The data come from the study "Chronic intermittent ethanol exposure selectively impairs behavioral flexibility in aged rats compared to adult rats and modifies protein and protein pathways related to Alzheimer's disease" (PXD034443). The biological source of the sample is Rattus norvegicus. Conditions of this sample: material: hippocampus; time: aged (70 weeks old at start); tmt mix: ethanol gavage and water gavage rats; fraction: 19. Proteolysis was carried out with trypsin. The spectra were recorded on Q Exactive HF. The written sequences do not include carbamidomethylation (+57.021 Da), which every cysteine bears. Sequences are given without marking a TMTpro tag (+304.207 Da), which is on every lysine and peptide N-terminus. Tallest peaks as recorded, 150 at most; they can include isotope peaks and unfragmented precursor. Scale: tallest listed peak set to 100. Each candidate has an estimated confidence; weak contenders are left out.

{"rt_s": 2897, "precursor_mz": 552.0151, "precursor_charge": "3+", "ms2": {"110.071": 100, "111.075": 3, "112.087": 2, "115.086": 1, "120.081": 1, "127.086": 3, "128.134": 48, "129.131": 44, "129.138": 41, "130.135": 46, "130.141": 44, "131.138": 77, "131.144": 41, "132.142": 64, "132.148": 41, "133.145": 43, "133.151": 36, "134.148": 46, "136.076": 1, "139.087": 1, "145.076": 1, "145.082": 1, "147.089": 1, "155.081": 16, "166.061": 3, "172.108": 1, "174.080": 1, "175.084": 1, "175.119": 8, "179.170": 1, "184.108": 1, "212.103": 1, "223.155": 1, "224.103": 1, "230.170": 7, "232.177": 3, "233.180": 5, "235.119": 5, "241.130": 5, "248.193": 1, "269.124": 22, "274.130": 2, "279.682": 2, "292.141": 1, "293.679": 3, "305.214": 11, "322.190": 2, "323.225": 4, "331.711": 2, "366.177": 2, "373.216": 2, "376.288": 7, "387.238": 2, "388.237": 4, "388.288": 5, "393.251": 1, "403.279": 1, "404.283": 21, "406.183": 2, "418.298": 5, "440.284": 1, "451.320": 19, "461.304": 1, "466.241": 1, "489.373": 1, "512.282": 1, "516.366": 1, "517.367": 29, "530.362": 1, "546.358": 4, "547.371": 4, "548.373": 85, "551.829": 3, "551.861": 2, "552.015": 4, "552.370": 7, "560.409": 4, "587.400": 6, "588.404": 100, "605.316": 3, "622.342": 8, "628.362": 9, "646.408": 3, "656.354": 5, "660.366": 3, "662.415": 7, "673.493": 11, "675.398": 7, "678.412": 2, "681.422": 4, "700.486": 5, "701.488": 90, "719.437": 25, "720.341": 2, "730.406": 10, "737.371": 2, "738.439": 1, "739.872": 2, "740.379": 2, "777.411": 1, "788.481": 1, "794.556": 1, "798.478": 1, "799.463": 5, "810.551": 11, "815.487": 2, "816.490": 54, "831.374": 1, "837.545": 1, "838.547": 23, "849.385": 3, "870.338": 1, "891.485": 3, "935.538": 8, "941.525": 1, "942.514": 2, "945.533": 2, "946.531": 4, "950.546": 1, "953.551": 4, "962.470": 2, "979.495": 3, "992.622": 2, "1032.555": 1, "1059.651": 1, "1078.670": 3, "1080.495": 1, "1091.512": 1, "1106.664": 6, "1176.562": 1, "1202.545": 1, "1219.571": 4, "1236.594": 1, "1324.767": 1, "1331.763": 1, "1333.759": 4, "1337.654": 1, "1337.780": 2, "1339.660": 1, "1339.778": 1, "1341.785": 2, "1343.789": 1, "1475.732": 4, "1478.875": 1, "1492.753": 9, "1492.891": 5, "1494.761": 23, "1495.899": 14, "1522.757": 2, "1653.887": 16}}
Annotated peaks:
451.32  y1
548.37  y2
662.42  y3
331.71  y3^2
719.44  y4
816.49  y5
953.55  y6
404.28  b1
517.37  b2
588.40  b3
701.49  b4
838.55  b5
992.62  b7
1106.66  b8
530.36  y2-18
799.46  y5-17
376.29  a1
489.37  a2
560.41  a3
673.49  a4
810.55  a5
1078.67  a8
552.02  precursor^3
127.09  int. PG-28
155.08  int. PG
184.11  int. NP-28
212.10  int. NP
235.12  int. HP
269.12  int. PGN
292.14  int. HPG
322.19  int. AIH
366.18  int. PGNP
406.18  int. HPGN
110.07  imm(H)
305.21  cleaved tag
128.13  tag reporter
129.13  tag reporter
129.14  tag reporter
130.14  tag reporter
130.14  tag reporter
131.14  tag reporter
131.14  tag reporter
132.14  tag reporter
132.15  tag reporter
133.15  tag reporter
133.15  tag reporter
134.15  tag reporter
111.08  imm(H) M+1
Suggested sequence: VLAIHPGNPK
Assignment confidence: 99%
Modified residues: only the fixed ones
Theoretical neutral mass: 1653.0223 Da
Mass error: +0.7 ppm
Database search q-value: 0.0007
Measured neutral mass: 1653.023 Da
Stretches of unproven order: none